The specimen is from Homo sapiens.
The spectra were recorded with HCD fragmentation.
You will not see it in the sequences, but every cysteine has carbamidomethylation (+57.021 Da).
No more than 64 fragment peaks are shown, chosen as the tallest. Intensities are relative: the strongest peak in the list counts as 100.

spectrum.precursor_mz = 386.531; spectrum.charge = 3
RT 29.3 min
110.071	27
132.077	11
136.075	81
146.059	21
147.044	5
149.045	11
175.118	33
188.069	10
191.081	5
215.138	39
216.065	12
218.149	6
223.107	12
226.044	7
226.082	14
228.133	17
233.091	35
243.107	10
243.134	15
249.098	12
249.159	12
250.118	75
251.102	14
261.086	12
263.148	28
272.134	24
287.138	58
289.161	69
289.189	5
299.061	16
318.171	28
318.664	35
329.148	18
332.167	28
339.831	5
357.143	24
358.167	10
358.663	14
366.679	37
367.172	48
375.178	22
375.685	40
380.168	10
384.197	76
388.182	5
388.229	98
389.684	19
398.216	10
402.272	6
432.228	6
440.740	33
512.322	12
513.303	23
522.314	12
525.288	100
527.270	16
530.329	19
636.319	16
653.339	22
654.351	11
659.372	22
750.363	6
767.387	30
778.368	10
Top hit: NYLNQHVNR
Chance of being right: 99%
Modified residues: none | Elemental formula: C49H76N18O15 | Backbone bonds with an ion: 6 of 8 | Source protein: Nucleolar and spindle-associated protein 1 (NUSAP1, Q9BXS6) | Residues: 387-395 | Neutral mass: 1156.571 Da | Order not shown by the fragments: N1-Y2, N4-Q5
Annotation: Imm-H 110.071; Imm-Y 136.075; y1 175.118; internal-LN 228.133; internal-NQ 243.107; a2 250.118; b2-NH3 261.086; y4++ 263.148; y2-NH3 272.134; y2 289.161; y5-NH3++ 318.664; y6-NH3++ 375.685; internal-NQH 380.168; y6++ 384.197; y3 388.229; y7-NH3++ 432.228; y7++ 440.740; y4 525.288; y5-NH3 636.319; y6-NH3 750.363; y6 767.387
Probable co-eluting peptide: LEQLAAK [z=2] - y2 218.149; b2 243.134; y3 289.189; y4 402.272; y5 530.329; y6 659.372